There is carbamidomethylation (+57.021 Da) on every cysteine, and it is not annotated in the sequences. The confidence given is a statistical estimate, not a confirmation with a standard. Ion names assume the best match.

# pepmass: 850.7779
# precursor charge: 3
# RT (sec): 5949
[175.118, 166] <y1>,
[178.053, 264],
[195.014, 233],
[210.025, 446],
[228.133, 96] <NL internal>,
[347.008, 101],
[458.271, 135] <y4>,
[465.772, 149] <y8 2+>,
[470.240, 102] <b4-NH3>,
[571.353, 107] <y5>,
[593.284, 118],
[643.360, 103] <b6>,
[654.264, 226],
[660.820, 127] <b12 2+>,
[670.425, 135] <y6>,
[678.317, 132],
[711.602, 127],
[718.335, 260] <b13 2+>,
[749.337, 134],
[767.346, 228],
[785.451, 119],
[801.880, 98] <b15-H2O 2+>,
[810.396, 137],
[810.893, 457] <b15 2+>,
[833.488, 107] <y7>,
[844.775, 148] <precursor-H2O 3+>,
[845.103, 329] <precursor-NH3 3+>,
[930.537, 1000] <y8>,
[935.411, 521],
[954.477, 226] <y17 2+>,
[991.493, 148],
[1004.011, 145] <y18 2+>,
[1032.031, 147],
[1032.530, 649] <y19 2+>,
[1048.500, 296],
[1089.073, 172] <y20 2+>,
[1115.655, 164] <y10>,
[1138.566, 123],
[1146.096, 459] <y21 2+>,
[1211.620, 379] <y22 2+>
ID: KMNLGVGAYRDDN(deam)GKPYVLPSVR - 0.90
Modified residues: deamidation on N13 | Calculated monoisotopic mass: 2549.3060 Da | Share of listed intensity explained: 62% | Precursor neutral mass: 2549.312 Da

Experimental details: The study covers Homo sapiens and Mus musculus. Digestion was done with trypsin. The experiment used Q Exactive as its mass spectrometer.